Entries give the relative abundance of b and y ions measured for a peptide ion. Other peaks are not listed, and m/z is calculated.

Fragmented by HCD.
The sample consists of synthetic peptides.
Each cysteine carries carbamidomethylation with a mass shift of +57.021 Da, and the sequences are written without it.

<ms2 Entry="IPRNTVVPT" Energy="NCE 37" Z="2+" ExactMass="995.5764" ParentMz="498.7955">
<mass>120.066 211.144 217.118 291.672 316.187 367.245 481.288 582.336 681.404 780.473 883.500</mass>
<int>2 1 100 3 2 2 2 13 33 33 2</int>
<annotation>"y1" "b2" "y2" "b5^2" "y3" "b3" "b4" "b5" "b6" "b7" "y8"</annotation>
</ms2>

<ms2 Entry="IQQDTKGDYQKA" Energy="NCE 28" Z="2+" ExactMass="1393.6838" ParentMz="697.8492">
<mass>218.150 242.150 346.208 370.208 485.235 509.272 577.278 586.283 589.278 641.307 653.325 681.320 714.378 771.400 809.415 886.427 910.463 1025.490 1049.490 1153.548 1177.548</mass>
<int>56 100 6 16 14 25 37 10 8 53 27 25 6 3 10 28 21 26 13 64 46</int>
<annotation>"y2" "b2" "y3" "b3" "b4" "y4" "y10^2" "b5" "b10^2" "y11^2" "b11^2" "y6" "b6" "b7" "y7" "b8" "y8" "y9" "b9" "y10" "b10"</annotation>
</ms2>

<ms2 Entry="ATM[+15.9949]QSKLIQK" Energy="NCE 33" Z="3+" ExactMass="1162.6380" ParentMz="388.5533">
<mass>147.113 173.092 275.171 358.737 388.255 496.284 501.340 546.808 629.434 716.466 844.525</mass>
<int>100 12 22 4 17 17 23 5 9 23 13</int>
<annotation>"y1" "b2" "y2" "y6^2" "y3" "y8^2" "y4" "y9^2" "y5" "y6" "y7"</annotation>
</ms2>

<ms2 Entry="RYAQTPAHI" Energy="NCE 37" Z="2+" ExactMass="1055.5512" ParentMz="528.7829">
<mass>132.102 260.137 269.161 310.661 391.209 437.251 463.236 519.267 620.315 717.368 788.405</mass>
<int>3 3 49 5 4 5 3 9 32 6 100</int>
<annotation>"y1" "b4^2" "y2" "b5^2" "b3" "y4" "b8^2" "b4" "b5" "b6" "b7"</annotation>
</ms2>

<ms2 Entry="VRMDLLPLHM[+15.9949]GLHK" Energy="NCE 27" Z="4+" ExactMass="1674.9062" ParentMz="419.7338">
<mass>147.113 251.626 256.177 284.172 308.168 316.841 354.536 364.710 369.689 387.217 426.231 427.227 454.277 474.758 502.244 526.287 531.300 538.308 601.313 615.328 728.412 738.372 851.456</mass>
<int>7 2 2 4 2 8 1 1 14 1 6 1 3 87 50 1 4 1 6 100 7 13 2</int>
<annotation>"y1" "b4^2" "b2" "y2" "b5^2" "y8^3" "y9^3" "b6^2" "y6^2" "b3" "y7^2" "b11^3" "y4" "y8^2" "b4" "y13^3" "y9^2" "b9^2" "y5" "b5" "b6" "y6" "y7"</annotation>
</ms2>

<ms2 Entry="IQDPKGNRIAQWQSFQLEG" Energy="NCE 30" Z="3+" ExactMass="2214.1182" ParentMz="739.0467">
<mass>205.082 242.150 318.166 357.177 446.225 611.339 639.346 704.378 768.408 811.924 885.458 949.487 1006.029 1093.611 1221.670</mass>
<int>28 45 30 41 4 17 4 26 61 75 61 100 18 6 7</int>
<annotation>"y2" "b2" "y3" "b3" "y4" "b11^2" "b6" "b12^2" "b13^2" "b14^2" "b15^2" "b16^2" "b17^2" "b10" "b11"</annotation>
</ms2>

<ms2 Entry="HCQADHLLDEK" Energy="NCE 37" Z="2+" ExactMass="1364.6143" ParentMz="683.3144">
<mass>147.113 276.155 298.097 375.143 391.182 426.155 431.685 497.193 504.266 545.740 612.219 617.350 749.278 754.409 862.362 940.473 975.447 1090.474 1228.563</mass>
<int>35 43 62 100 35 6 20 6 26 31 84 13 43 22 27 4 4 14 13</int>
<annotation>"y1" "y2" "b2" "b6^2" "y3" "b3" "b7^2" "b4" "y4" "b9^2" "b5" "y5" "b6" "y6" "b7" "y8" "b8" "b9" "y10"</annotation>
</ms2>

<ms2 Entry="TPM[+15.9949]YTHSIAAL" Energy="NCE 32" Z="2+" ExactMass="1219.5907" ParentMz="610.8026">
<mass>132.102 199.108 203.139 274.176 374.160 417.676 474.218 509.206 509.737 545.255 560.279 747.313 834.345 875.462 947.429 1018.466 1022.498 1089.503</mass>
<int>47 12 38 8 31 100 35 4 70 14 12 12 30 7 14 27 7 14</int>
<annotation>"y1" "b2" "y2" "y3" "b6^2" "b7^2" "b8^2" "b4" "b9^2" "b10^2" "y10^2" "b6" "b7" "y8" "b8" "b9" "y9" "b10"</annotation>
</ms2>

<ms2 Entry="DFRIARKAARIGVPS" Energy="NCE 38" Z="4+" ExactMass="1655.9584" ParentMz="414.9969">
<mass>106.050 203.103 263.103 375.900 380.217 395.904 413.595 419.204 433.598 444.264 452.605 485.628 515.301 527.828 593.352 603.325 619.888 628.378 678.405</mass>
<int>9 48 2 3 10 32 3 4 5 4 100 12 5 3 2 2 2 2 22</int>
<annotation>"y1" "y2" "b2" "y11^3" "b6^2" "b10^3" "y12^3" "b3" "b11^3" "b7^2" "b12^3" "b13^3" "b9^2" "y10^2" "b10^2" "b5" "y12^2" "y6" "b12^2"</annotation>
</ms2>

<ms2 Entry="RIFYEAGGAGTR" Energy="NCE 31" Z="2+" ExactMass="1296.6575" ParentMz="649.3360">
<mass>175.119 270.192 276.167 333.188 390.706 404.225 417.261 419.216 441.209 447.727 461.247 483.246 511.756 514.743 518.268 562.280 580.324 589.305 709.367 718.348 780.404 837.425 881.411 894.447 965.484 1022.505 1028.480 1123.553 1141.564</mass>
<int>89 13 6 7 4 5 11 7 2 7 7 7 4 3 21 6 14 100 66 30 23 13 35 31 38 32 74 27 80</int>
<annotation>"y1" "b2" "y2" "y3" "b6^2" "y4" "b3" "b7^2" "y9^2" "b8^2" "y5" "b9^2" "b10^2" "y10^2" "y6" "b11^2" "b4" "y7" "b5" "y8" "b6" "b7" "y9" "b8" "b9" "b10" "y10" "b11" "y11"</annotation>
</ms2>

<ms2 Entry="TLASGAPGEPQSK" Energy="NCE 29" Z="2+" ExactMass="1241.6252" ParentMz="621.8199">
<mass>147.113 215.139 234.145 286.176 362.203 371.690 373.208 407.209 430.230 459.256 479.235 501.267 514.754 571.296 588.299 598.320 645.320 655.341 742.373 784.384 813.410 870.432 957.464 1009.495 1028.501</mass>
<int>1 49 2 17 1 11 5 1 5 27 2 11 5 1 1 1 3 1 100 3 10 19 29 1 41</int>
<annotation>"y1" "b2" "y2" "b3" "y3" "y7^2" "b4" "y8^2" "b5" "y4" "y10^2" "b6" "y11^2" "y12^2" "y5" "b7" "y6" "b8" "y7" "b9" "y8" "y9" "y10" "b11" "y11"</annotation>
</ms2>

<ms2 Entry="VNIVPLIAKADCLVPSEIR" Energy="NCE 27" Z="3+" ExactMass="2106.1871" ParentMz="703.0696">
<mass>175.119 214.119 288.203 301.169 327.203 426.271 504.278 601.330 644.340 647.863 679.858 700.399 736.401 792.943 813.483 841.469 891.003 947.545 973.514 1004.567 1088.541 1159.578 1287.673 1294.719 1358.710 1471.794</mass>
<int>2 34 3 2 44 10 1 23 2 1 4 4 5 3 2 100 18 7 3 2 4 7 3 1 3 1</int>
<annotation>"y1" "b2" "y2" "y5^2" "b3" "b4" "y4" "y5" "y11^2" "b12^2" "y12^2" "y6" "y13^2" "y14^2" "y7" "y15^2" "y16^2" "y17^2" "y8" "y18^2" "y9" "y10" "y11" "b12" "y12" "y13"</annotation>
</ms2>

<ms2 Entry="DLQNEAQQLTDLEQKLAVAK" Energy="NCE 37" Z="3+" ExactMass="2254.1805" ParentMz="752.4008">
<mass>147.113 159.113 218.150 229.118 317.218 357.177 388.255 471.220 500.314 501.340 557.827 600.262 608.351 629.434 664.893 728.922 757.493 792.951 886.536 999.620 1114.647 1215.694 1328.778 1456.837</mass>
<int>50 2 100 87 44 30 56 11 18 42 11 13 20 32 12 9 28 3 35 29 26 57 29 11</int>
<annotation>"y1" "y3^2" "y2" "b2" "y3" "b3" "y4" "b4" "y9^2" "y5" "y10^2" "b5" "y11^2" "y6" "y12^2" "y13^2" "y7" "y14^2" "y8" "y9" "y10" "y11" "y12" "y13"</annotation>
</ms2>

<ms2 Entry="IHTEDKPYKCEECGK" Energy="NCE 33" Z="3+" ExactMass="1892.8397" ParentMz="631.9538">
<mass>147.113 204.134 251.150 352.198 364.165 493.208 585.750 596.267 622.250 649.797 707.310 771.832 782.281 822.356 890.885 910.376 1170.492</mass>
<int>7 13 69 8 19 7 20 7 7 33 6 10 25 100 7 9 40</int>
<annotation>"y1" "y2" "b2" "b3" "y3" "y4" "y9^2" "b5" "y5" "y10^2" "y11^2" "y12^2" "y6" "y13^2" "y14^2" "y7" "y9"</annotation>
</ms2>